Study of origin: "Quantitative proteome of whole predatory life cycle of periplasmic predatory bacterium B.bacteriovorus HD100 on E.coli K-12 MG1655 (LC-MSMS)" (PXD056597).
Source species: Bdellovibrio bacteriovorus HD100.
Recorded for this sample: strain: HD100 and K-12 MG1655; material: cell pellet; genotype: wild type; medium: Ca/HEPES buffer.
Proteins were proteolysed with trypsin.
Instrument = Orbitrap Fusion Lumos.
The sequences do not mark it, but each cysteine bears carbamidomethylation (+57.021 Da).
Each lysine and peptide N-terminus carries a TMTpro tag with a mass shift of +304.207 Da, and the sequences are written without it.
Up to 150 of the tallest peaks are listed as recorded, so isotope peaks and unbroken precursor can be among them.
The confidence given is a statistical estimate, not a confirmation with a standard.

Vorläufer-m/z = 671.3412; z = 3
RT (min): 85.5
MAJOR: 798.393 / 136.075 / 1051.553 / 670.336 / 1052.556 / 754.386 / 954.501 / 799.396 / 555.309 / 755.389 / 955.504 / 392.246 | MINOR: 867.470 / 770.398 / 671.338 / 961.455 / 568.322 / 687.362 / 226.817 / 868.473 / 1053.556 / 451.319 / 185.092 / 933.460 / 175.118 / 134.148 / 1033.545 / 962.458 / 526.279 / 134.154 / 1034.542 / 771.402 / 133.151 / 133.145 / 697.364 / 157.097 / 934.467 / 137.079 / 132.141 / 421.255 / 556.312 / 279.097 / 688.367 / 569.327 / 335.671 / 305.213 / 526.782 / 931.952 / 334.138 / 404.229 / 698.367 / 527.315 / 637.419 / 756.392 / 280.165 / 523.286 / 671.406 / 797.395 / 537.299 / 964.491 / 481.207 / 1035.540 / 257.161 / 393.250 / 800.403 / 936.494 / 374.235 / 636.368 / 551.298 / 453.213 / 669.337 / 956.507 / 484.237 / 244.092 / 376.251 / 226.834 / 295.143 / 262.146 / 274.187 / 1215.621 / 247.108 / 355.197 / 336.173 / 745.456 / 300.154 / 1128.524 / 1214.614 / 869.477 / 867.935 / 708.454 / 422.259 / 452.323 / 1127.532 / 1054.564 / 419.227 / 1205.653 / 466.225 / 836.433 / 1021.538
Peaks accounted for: y1 = 175.12, y2 = 274.19, y3 = 421.26, y4 = 568.32, y5 = 697.36, y6 = 754.39, y7 = 867.47, y8 = 954.50, y9 = 1051.55, y9²⁺ = 526.28, y10 = 1214.61, b1 = 392.25, b2 = 555.31, b4 = 798.39, b5 = 961.46, y2-NH3 = 257.16, y3-NH3 = 404.23, y4-NH3 = 551.30, y8-H2O = 936.49, y9-H2O = 1033.55, b2-H2O = 537.30, b7-H2O = 1127.53, a2 = 527.32, a4 = 770.40, a5 = 933.46, parent³⁺ = 671.34, int. PS-CO = 157.10, int. PS = 185.09, int. DQ = 244.09, int. YD = 279.10, int. FF = 295.14, int. IGE = 300.15, int. GEF = 334.14, int. PSIG = 355.20, int. GEFF = 481.21, int. PSIGE = 484.24, Y immonium = 136.08, cleaved tag = 305.21, reporter ion = 132.14, reporter ion = 133.15, reporter ion = 133.15, reporter ion = 134.15, reporter ion = 134.15, Y immonium+i = 137.08, b1+i = 393.25, y3+i = 422.26, y9²⁺+i = 526.78, b2+i = 556.31, y4+i = 569.33, y5+i = 698.37, y6+i = 755.39, y6+2i = 756.39, a4+i = 771.40, b4+i = 799.40, b4+2i = 800.40, y7+i = 868.47, y7+2i = 869.48, a5+i = 934.47, y8+i = 955.50, y8+2i = 956.51, b5+i = 962.46, y9-H2O+i = 1034.54, y9-H2O+2i = 1035.54, y9+i = 1052.56, y9+2i = 1053.56, y9+3i = 1054.56, y10+i = 1215.62
Top candidate: SYDQYPSIGEFFVR [99%]
Modified residues: only the fixed ones; Elemental formula: C88[13C]7H135N19[15N]2O27; Theoretical neutral mass: 2011.0012 Da; Error: +0.3 ppm; Share of listed intensity explained: 83%; Source protein: phosphatidylserine decarboxylase (psd, Q6MLZ2); Residues: 63-76; Species: Bdellovibrio bacteriovorus; Neutral mass: 2011.002 Da; Residues whose order the peaks leave open: D3-Q4